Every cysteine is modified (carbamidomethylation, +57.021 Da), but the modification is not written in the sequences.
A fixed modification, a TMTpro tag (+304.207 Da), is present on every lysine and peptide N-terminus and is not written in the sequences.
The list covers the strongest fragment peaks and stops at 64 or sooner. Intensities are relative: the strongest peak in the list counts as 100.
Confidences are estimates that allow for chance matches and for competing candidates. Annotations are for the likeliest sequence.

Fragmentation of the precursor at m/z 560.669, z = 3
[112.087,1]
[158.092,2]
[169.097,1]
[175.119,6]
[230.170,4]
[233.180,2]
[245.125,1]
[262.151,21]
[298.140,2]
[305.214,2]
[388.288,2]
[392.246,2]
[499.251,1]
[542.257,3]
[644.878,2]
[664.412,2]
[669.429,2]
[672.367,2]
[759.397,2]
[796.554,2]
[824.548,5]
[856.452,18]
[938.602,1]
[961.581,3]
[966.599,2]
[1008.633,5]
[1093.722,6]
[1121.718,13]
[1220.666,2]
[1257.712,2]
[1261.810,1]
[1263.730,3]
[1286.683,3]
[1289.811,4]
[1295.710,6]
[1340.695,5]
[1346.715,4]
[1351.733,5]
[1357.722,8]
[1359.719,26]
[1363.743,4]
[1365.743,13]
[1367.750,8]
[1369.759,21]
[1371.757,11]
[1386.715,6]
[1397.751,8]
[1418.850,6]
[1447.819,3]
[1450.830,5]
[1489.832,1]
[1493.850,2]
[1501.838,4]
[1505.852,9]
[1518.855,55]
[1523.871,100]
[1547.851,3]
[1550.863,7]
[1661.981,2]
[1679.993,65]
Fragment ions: y1 at 175.119, y2 at 262.151, y6 at 672.367, y7 at 759.397, y8 at 856.452, y9++ at 644.878, b1 at 392.246, b2 at 824.548, b4 at 1008.633, b5 at 1121.718, b7 at 1289.811, b8 at 1418.850, y1-NH3 at 158.092, y2-NH3 at 245.125, y5-NH3 at 542.257, a2 at 796.554, a5 at 1093.722, a7 at 1261.810, parent at 1679.993, immonium R-NH3 at 112.087, whole tag at 305.214
Match: SKPSLPAESR (confident, 99%)
Molecular formula: C61[13C]14H128N16[15N]4O22
Calculated monoisotopic mass: 1678.9863 Da
Explained intensity: 33%
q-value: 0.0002
From protein: Serine and arginine rich splicing factor 4 (Srsf4, G3V798)
Protein positions: 444-453
Protein's organism: Rattus norvegicus
Neutral mass: 1678.985 Da
Order not fixed by the main ion series: P6-A7

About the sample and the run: The sample analysed here came from Rattus norvegicus. Recorded for this sample: material: hippocampus; time: young adult (8 weeks old at start); tmt mix: ethanol gavage and water gavage rats; fraction: 8. Digestion enzyme: trypsin. For these measurements the instrument was Q Exactive HF.